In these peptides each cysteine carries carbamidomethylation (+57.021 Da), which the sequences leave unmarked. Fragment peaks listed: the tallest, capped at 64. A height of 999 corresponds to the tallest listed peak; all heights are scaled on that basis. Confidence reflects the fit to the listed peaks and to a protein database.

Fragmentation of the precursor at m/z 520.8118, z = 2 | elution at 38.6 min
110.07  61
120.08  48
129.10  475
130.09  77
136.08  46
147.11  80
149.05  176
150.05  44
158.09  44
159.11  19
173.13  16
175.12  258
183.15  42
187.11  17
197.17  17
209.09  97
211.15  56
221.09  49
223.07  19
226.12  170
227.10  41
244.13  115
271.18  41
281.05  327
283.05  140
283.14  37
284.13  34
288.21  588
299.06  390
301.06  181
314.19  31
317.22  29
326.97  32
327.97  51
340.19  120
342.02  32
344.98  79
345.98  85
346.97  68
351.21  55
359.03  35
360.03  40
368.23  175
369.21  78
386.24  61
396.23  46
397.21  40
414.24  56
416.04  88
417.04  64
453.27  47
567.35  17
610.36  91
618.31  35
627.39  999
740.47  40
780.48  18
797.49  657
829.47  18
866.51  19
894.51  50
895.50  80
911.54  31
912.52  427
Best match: KN[Deamidated]GIPLELR
Confidence: 0.99
Formula: C46H81N13O14
Theoretical neutral mass: 1039.6026 Da
Bond coverage: 6 of 8
Measured neutral mass: 1039.609 Da
Order not shown by the fragments: P5-E7
Annotation:
158.09 y1-NH3
175.12 y1
183.15 int. IP-CO
211.15 int. IP
226.12 b2-H2O
227.10 b2-NH3
244.13 b2
271.18 y2-NH3
283.14 b3-H2O
284.13 b3-NH3
288.21 y2
340.19 int. PLE
386.24 a4
396.23 b4-H2O
397.21 b4-NH3
414.24 b4
453.27 int. IPLE
610.36 y5-NH3
627.39 y5
740.47 y6
797.49 y7
866.51 b8
894.51 y8-H2O
895.50 y8-NH3
912.52 y8

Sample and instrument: This one is from Homo sapiens. The proteins were cleaved with trypsin. Peptide fragmentation: HCD.